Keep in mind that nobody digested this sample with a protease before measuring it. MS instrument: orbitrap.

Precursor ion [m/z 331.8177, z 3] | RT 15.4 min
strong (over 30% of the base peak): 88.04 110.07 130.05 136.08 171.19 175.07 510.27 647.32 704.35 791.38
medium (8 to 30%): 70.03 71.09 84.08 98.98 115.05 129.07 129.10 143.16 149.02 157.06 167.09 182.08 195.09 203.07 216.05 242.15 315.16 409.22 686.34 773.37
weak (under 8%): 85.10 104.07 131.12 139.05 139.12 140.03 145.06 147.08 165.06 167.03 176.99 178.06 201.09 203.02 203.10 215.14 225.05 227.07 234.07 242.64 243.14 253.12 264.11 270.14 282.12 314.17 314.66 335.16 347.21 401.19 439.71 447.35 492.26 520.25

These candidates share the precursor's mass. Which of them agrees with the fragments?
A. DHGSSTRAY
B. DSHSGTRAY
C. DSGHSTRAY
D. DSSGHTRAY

D
The b and y ions that match come to 5 for A, 7 for B, 7 for C and 9 for D.

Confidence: firm, 99%
Peaks accounted for: 88.04 -> a1 | 510.27 -> y4 | 175.07 -> a2 | 647.32 -> y5 | 110.07 -> imm H | 704.35 -> y6 | 791.38 -> y7 | 136.08 -> imm Y | 686.34 -> y6-H2O | 195.09 -> internal GH | 182.08 -> y1 | 315.16 -> y5-H2O++ | 409.22 -> y3 | 167.09 -> internal GH-CO | 773.37 -> y7-H2O | 203.07 -> b2 | 439.71 -> y8++ | 282.12 -> internal SGH | 264.11 -> internal SGH-H2O | 492.26 -> y4-H2O | 145.06 -> internal SG | 253.12 -> y2